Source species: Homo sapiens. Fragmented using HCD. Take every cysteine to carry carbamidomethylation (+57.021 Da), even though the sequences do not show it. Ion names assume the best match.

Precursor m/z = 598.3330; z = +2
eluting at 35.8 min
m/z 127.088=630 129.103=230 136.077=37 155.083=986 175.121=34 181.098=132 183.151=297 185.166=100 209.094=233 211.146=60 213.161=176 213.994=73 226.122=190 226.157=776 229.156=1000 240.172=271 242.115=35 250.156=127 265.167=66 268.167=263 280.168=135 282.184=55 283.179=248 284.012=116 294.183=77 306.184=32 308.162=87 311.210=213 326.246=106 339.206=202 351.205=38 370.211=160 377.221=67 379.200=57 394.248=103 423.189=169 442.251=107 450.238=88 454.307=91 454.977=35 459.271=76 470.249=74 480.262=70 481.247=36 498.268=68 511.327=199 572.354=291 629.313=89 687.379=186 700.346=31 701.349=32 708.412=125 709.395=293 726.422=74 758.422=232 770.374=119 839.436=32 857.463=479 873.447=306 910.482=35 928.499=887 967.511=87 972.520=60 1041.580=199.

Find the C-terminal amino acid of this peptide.
The residue is leucine or isoleucine (L/I).

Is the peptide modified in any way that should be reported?
No, none to report.

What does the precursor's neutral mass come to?
1194.651 Da = 2 × (m/z − 1.00728).

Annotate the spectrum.
y2 229.156, y4 454.307, y5 511.327, y7 726.422, y8 857.463, y9 928.499, y10 1041.580, b2 155.083, b3 268.167, b4 339.206, b5 470.249, b10 967.511, y2-18 211.146, y7-18 708.412, y7-17 709.395, y9-18 910.482, b3-18 250.156, a2 127.088, a3 240.172, a4 311.210, a5 442.251, internal PK 226.157, internal SGP 242.115, internal PIA 282.184, internal GPK 283.179, internal SGPK 370.211

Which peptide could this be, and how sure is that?
GPIAMQSGPKPL, firm, 99%

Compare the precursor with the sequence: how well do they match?
The calculated m/z is 598.3288, so the error is +7.0 ppm.

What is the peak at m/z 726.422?
You are looking at y7 at m/z 726.422, which corresponds to the last 7 residues (QSGPKPL), charge 1+.